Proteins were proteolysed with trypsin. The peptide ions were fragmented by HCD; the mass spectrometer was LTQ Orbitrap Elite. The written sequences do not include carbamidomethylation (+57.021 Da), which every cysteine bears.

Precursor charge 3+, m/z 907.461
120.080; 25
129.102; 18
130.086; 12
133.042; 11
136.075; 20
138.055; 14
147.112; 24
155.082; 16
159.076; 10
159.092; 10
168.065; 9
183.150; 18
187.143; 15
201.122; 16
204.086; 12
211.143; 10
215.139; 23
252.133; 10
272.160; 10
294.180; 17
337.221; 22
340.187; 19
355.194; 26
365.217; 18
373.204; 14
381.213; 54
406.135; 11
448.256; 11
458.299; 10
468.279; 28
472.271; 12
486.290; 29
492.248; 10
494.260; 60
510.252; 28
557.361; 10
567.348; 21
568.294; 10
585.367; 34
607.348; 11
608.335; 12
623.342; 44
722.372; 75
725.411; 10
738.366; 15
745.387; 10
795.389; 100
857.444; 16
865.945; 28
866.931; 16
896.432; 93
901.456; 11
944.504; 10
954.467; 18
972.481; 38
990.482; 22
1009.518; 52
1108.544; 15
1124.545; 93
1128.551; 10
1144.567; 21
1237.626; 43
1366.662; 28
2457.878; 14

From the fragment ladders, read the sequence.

Precursor m/z 907.461 at 3+ works out to 2719.361 Da neutral mass.

y ions: C-terminus first, starting mass water plus a proton (19.018):
y1 147.112: +128.094 = K
y2 294.180: +147.068 = F
y3 381.213: +87.033 = S
y4 510.252: +129.039 = E
y5 623.342: +113.090 = L/I
y6 738.366: +115.024 = D
y7 795.389: +57.023 = G
y8 896.432: +101.043 = T
y9 1009.518: +113.086 = L/I
y10 1124.545: +115.027 = D
y11 1237.626: +113.081 = L/I
y12 1366.662: +129.036 = E
From the end of the y ladder to the whole peptide (MH+): 1353.71 = an unread stretch

The b series goes from the N-terminus, and its starting value is a proton (1.007):
b2 159.076: +158.069 = a gap (could be A + S, or G + T, in either order)
b3 272.160: +113.084 = L/I
b4 373.204: +101.044 = T
b5 486.290: +113.086 = L/I
b6 585.367: +99.077 = V
b7 745.387: +160.020 = C(+57.02)
b ion 990.482: +245.095 = a gap (could be M + N, in either order)
b ion 1144.567: +154.085 = a gap (could be G + P, in either order)

b 1144.567 plus y 1366.662 differs from the neutral mass plus two protons by 210.15 = a gap (could be L/I + P, in either order)

These steps get as far as {158.069}LTLVC{245.095}{154.085}{210.15}ELDLTGDLESFK, leaving the gaps open. Mass does not tell L from I, so L stands for either.

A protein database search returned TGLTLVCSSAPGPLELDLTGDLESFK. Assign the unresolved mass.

- TG: calculated 158.069, observed 158.069
- SSA: calculated 245.101, observed 245.095
- PG: calculated 154.074, observed 154.085
- PL: calculated 210.137, observed 210.15
The peptide's calculated mass is 2719.363 Da.

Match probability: 99%
Labelled peaks: 120.080: immonium F, 129.102: y1-H2O, 130.086: y1-NH3, 133.042: immonium C(cam), 147.112: y1, 155.082: internal PG, 159.076: b2, 183.150: internal PL-CO, 187.143: internal LT-CO, 211.143: internal PL, 215.139: internal LT, 252.133: internal PGP, 272.160: b3, 294.180: y2, 340.187: internal PLE, 355.194: b4-H2O, 365.217: internal PGPL, 373.204: b4, 381.213: y3, 406.135: internal CSSA, 458.299: a5, 468.279: b5-H2O, 486.290: b5, 492.248: y4-H2O, 494.260: internal PGPLE, 510.252: y4, 557.361: a6, 567.348: b6-H2O, 568.294: internal PLELD, 585.367: b6, 623.342: y5, 738.366: y6, 745.387: b7, 795.389: y7, 865.945: y16++, 896.432: y8, 901.456: y17++, 972.481: b10-H2O, 990.482: b10, 1009.518: y9, 1124.545: y10, 1144.567: b12, 1237.626: y11, 1366.662: y12